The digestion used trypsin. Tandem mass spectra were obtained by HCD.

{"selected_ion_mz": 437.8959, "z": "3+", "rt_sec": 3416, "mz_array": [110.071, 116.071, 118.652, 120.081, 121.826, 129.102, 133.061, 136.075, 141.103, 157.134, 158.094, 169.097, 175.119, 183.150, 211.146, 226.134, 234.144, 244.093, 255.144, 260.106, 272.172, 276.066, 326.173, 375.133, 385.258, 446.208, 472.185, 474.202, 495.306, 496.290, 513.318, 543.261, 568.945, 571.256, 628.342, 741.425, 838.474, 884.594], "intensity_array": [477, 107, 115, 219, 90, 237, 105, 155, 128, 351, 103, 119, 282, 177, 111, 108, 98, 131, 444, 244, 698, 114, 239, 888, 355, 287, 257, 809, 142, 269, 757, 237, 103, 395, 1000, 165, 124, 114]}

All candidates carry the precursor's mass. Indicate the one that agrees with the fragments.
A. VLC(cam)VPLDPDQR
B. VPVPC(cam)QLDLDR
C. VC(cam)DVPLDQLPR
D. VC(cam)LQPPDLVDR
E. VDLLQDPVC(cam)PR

Option C: VC(cam)DVPLDQLPR. A count of matched b and y ions gives 1 for A, 1 for B, 11 for C, 2 for D and 2 for E.

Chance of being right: 99%
Identified fragments: 158.09 [y(1)-NH3] | 175.12 [y(1)] | 183.15 [int PL-CO] | 211.15 [int PL] | 244.09 [int DQ] | 255.14 [y(2)-NH3] | 260.11 [b(2)] | 272.17 [y(2)] | 276.07 [int C(cam)D] | 326.17 [int PLD] | 375.13 [b(3)] | 385.26 [y(3)] | 446.21 [a(4)] | 472.19 [int C(cam)DVP] | 474.20 [b(4)] | 495.31 [y(4)-H2O] | 496.29 [y(4)-NH3] | 513.32 [y(4)] | 543.26 [a(5)] | 571.26 [b(5)] | 628.34 [y(5)] | 741.43 [y(6)] | 838.47 [y(7)]